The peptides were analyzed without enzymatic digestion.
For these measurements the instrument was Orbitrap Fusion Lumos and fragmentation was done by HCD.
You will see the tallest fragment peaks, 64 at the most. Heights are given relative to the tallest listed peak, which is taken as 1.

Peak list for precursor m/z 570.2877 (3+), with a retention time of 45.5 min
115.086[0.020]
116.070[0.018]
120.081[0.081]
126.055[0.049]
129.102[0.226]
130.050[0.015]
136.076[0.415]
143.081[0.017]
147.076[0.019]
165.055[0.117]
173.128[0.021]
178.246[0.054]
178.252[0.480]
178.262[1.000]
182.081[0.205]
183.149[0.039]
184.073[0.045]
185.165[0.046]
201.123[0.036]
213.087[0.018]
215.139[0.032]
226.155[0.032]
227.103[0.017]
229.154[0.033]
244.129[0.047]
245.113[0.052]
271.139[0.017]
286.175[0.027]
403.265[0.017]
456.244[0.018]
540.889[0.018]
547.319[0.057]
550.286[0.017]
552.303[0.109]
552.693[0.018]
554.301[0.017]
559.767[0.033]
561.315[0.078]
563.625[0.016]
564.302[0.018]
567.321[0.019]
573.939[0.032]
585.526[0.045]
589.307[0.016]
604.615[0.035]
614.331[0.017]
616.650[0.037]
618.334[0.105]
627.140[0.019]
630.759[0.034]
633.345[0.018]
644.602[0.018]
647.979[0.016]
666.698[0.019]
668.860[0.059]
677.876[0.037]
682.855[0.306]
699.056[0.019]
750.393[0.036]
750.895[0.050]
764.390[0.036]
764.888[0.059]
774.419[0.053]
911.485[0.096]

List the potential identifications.
* AAQFVTRHPINEYY (confidence 98%)

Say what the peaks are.
115.086 a2
120.081 F immonium
136.076 Y immonium
143.081 b2
182.081 y1
271.139 b3
456.244 b8++
552.303 b10-H2O++
561.315 b10++
682.855 b12++
764.390 b13++
764.888 b13++ 13C
774.419 b7
911.485 b8

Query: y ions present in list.
y1.

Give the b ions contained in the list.
b2, b3, b7, b8, b10, b12 and b13.

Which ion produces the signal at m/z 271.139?
The ion at m/z 271.139 is b3, corresponding to the first 3 residues (AAQ), charge 1+.

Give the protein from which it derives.
Sortilin-related receptor (SORL1, Q92673), residues 337 to 350.